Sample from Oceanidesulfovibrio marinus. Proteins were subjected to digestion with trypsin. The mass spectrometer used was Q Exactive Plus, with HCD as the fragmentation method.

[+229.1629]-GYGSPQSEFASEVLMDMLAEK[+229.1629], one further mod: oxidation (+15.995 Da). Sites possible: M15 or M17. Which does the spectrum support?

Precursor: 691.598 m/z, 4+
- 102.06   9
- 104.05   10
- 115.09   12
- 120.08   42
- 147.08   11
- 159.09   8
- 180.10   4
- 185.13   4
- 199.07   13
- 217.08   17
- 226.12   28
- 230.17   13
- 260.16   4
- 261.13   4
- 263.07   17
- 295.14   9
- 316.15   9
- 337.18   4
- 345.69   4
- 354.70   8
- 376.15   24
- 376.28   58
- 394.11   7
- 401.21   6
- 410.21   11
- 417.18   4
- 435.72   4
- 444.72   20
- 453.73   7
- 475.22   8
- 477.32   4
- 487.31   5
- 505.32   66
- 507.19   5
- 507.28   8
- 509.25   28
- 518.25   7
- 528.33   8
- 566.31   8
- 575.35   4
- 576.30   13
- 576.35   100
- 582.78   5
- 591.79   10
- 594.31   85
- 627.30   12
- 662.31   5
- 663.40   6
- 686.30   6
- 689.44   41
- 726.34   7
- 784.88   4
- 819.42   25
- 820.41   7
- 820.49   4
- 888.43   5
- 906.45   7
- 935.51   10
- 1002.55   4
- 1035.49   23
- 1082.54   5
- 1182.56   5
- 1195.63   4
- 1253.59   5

The site turns out to be M15: [+229.1629]-GYGSPQSEFASEVLM[+15.9949]DMLAEK[+229.1629]. Judged by y5 at 820.49 and y6 at 935.51, the fit is to M15 and not to M17.

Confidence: 0.98
Ions assigned: 576.35 (y3), 594.31 (b4), 505.32 (y2), 376.28 (y1), 120.08 (immonium F), 689.44 (y4), 226.12 (int. PQ), 819.42 (b6), 376.15 (int. LM[+15.9949]D), 1035.49 (b8), 217.08 (int. SE), 263.07 (int. M[+15.9949]D), 230.17 (cleaved tag), 199.07 (int. SE-18), 576.30 (b4-18), 104.05 (immonium M), 935.51 (y6), 102.06 (immonium E), 316.15 (int. SEV), 475.22 (int. VLM[+15.9949]D), 507.28 (b3), 566.31 (a4), 906.45 (b7), 394.11 (int. M[+15.9949]DM), 1253.59 (b10), 487.31 (y2-18), 1182.56 (b9), 1082.54 (y7), 507.19 (int. LM[+15.9949]DM), 261.13 (int. LM[+15.9949]), 820.49 (y5), 185.13 (int. LA), 1195.63 (y8)